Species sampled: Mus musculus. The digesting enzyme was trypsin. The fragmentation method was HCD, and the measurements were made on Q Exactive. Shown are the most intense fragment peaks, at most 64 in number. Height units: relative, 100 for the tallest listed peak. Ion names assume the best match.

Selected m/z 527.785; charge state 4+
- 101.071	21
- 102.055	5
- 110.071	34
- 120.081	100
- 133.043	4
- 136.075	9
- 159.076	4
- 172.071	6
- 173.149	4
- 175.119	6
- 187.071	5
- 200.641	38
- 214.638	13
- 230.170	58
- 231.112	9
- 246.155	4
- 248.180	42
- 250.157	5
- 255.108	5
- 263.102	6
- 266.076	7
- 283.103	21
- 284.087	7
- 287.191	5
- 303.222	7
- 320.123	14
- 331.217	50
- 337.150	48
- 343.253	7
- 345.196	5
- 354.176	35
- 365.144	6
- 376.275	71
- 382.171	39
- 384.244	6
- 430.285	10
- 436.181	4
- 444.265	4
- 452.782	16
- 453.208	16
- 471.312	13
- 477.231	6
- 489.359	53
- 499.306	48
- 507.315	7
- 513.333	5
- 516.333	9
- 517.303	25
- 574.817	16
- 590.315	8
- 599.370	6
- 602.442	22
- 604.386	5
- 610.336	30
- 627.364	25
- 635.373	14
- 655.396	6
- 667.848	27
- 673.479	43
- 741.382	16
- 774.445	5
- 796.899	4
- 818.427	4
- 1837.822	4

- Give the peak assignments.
  376.275 y1, 507.315 y2, 635.373 y4, 452.782 y6^2, 517.303 y7^2, 574.817 y8^2, 610.336 y9^2, 667.848 y10^2, 741.382 y11^2, 331.217 b1, 499.306 b3, 627.364 b4, 444.265 y6-17^2, 796.899 y12-17^2, 303.222 a1, 471.312 a3, 599.370 a4, 159.076 internal-DA-28, 187.071 internal-DA, 263.102 internal-FD, 101.071 Q immonium, 102.055 E immonium, 120.081 F immonium, 230.170 whole tag

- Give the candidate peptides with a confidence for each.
  (tmt)-TPAQFDADELRGAMK(tmt) 99%

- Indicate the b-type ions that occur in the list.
  b1, b3 and b4.

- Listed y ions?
  y1, y2, y4, y6, y7, y8, y9, y10 and y11.